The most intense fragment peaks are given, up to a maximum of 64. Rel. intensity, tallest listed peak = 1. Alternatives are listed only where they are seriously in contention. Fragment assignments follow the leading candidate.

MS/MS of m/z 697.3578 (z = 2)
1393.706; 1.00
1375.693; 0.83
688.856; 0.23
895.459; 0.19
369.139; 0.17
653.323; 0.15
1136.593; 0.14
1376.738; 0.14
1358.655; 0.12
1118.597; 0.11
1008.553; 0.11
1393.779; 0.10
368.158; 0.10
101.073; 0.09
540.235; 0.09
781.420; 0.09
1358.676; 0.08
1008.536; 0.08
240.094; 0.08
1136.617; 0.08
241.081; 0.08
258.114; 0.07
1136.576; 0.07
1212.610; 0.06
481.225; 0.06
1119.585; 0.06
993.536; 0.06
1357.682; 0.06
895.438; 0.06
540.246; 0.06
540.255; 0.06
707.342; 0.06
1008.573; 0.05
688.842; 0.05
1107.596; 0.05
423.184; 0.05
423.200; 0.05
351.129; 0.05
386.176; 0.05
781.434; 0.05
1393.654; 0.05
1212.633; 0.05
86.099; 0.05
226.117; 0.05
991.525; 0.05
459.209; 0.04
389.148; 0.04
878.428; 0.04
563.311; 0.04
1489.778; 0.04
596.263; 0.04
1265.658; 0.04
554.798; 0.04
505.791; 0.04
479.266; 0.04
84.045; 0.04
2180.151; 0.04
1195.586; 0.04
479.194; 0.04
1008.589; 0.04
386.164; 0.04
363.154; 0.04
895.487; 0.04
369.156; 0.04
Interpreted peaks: 84.045 is imm E-H2O, 86.099 is imm L/I, 240.094 is b2-H2O, 241.081 is b2-NH3, 368.158 is b3-H2O, 369.139 is b3-NH3, 386.164 is b3, 505.791 is b8++, 540.246 is y4, 554.798 is b9-NH3++, 563.311 is b9++, 596.263 is b5-NH3, 653.323 is y5, 688.842 is precursor-NH3++, 781.420 is y6, 878.428 is y7-NH3, 895.459 is y7, 991.525 is y8-NH3, 993.536 is b8-NH3, 1008.553 is y8, 1107.596 is b9-H2O, 1118.597 is y9-H2O, 1119.585 is y9-NH3, 1136.617 is y9, 1195.586 is b10-NH3, 1212.633 is b10, 1265.658 is y10, 1393.706 is precursor
Best hit: QEQLNKIRDSY
Confidence: 0.99
Competing matches: none found
Mods: none | Theoretical neutral mass: 1392.6997 Da | Precursor error: +0.9 ppm | Matched intensity: 48% | Bonds covered: 10 of 10 | Protein match: Hyaluronan mediated motility receptor (HMMR, O75330) | Taxon: Homo sapiens | Measured neutral mass: 1392.701 Da | Order not fixed by the main ion series: none

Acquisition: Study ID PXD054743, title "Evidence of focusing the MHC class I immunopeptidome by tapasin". Sample from Homo sapiens. Experimental condition: strain: LCL 721.220; material: B-lymphoblast cell line; genotype: HLA-B*44:02 with tapasin; extract: MHC class I immunoaffinity purified peptides, acid eluted; fraction: 1. The spectra come from peptides that were not subjected to protease digestion. The instrument in this experiment was TripleTOF 5600.